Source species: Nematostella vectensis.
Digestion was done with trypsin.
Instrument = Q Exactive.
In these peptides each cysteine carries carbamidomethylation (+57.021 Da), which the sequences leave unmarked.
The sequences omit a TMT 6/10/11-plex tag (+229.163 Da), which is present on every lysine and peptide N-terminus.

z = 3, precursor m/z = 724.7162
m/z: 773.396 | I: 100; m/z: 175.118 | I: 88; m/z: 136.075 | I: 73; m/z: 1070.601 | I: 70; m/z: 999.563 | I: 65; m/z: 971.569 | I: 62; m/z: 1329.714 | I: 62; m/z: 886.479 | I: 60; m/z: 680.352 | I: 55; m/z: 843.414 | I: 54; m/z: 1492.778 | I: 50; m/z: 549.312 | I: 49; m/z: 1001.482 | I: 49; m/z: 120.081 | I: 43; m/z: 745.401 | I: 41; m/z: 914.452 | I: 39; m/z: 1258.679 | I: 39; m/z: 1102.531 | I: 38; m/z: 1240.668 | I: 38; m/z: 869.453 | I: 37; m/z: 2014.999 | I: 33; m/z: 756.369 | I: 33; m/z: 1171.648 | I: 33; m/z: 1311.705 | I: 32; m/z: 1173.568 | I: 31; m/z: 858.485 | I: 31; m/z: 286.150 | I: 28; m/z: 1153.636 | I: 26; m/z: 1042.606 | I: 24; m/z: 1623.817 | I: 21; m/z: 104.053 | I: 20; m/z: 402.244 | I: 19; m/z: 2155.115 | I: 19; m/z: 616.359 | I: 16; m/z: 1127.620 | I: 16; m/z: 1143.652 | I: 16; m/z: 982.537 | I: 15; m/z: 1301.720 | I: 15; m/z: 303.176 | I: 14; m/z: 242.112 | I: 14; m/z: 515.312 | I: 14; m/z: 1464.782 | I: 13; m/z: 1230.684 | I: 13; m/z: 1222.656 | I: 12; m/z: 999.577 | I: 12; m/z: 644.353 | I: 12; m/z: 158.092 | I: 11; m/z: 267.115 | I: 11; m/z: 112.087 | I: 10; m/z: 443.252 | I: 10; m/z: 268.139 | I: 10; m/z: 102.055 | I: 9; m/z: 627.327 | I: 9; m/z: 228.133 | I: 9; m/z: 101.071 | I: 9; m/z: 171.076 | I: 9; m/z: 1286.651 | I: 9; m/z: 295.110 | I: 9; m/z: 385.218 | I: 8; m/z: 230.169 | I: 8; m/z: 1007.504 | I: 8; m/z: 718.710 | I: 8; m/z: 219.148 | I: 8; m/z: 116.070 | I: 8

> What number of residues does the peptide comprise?
Its length is 16 residues.

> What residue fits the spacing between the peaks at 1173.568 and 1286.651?
Gap: 113.083 | Match: leucine or isoleucine (L/I) | Residue mass: 113.084

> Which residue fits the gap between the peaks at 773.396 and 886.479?
With a residue mass of 113.084, leucine or isoleucine (L/I) matches the gap of 113.083.

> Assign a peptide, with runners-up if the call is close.
EREELLATSAYMFVQR, near certain

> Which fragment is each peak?
y1 175.118, y2 303.176, y3 402.244, y4 549.312, y5 680.352, y6 843.414, y7 914.452, y8 1001.482, y9 1102.531, y10 1173.568, y11 1286.651, b2 515.312, b3 644.353, b4 773.396, b5 886.479, b6 999.563, b7 1070.601, b8 1171.648, b9 1258.679, b10 1329.714, b11 1492.778, b12 1623.817, y1-17 158.092, y2-17 286.150, y3-17 385.218, b3-17 627.327, b4-17 756.369, b5-17 869.453, b6-17 982.537, b8-18 1153.636, b9-18 1240.668, b10-18 1311.705, a3 616.359, a4 745.401, a5 858.485, a6 971.569, a7 1042.606, a8 1143.652, a9 1230.684, a10 1301.720, a11 1464.782, precursor-18^3 718.710, int VQ 228.133, int YM-28 267.115, int YM 295.110, imm Q 101.071, imm E 102.055, imm M 104.053, imm R-17 112.087, imm F 120.081, imm Y 136.075, cleaved tag 230.169